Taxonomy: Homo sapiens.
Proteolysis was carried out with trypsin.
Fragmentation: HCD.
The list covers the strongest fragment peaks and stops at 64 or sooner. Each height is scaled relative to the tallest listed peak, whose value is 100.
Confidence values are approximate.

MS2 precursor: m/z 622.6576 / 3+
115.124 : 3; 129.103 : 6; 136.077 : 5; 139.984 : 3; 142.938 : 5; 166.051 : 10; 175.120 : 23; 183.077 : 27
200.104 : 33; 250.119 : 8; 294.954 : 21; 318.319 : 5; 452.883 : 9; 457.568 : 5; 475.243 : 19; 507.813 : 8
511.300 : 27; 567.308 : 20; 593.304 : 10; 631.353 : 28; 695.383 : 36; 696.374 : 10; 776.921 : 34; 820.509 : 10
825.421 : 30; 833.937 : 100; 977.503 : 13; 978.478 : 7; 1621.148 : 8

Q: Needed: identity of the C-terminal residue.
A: R = arginine.

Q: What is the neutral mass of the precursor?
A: 1864.951 Da, i.e. (m/z − 1.00728) × 3.

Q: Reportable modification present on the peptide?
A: None to report.

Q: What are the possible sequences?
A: AQNYQKRFQNLNWR
Confidence in the match: 0.99
Runners-up: none

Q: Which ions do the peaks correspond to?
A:
m/z 136.077: imm Y
m/z 175.120: y(1)
m/z 183.077: b(2)-NH3
m/z 200.104: b(2)
m/z 475.243: y(3)
m/z 567.308: y(8)(2+)
m/z 631.353: y(9)(2+)
m/z 695.383: y(10)(2+)
m/z 696.374: b(11)(2+)
m/z 776.921: y(11)(2+)
m/z 825.421: y(12)-NH3(2+)
m/z 833.937: y(12)(2+)
m/z 977.503: y(7)

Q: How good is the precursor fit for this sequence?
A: Theory gives m/z 622.6554; the error is then +3.5 ppm.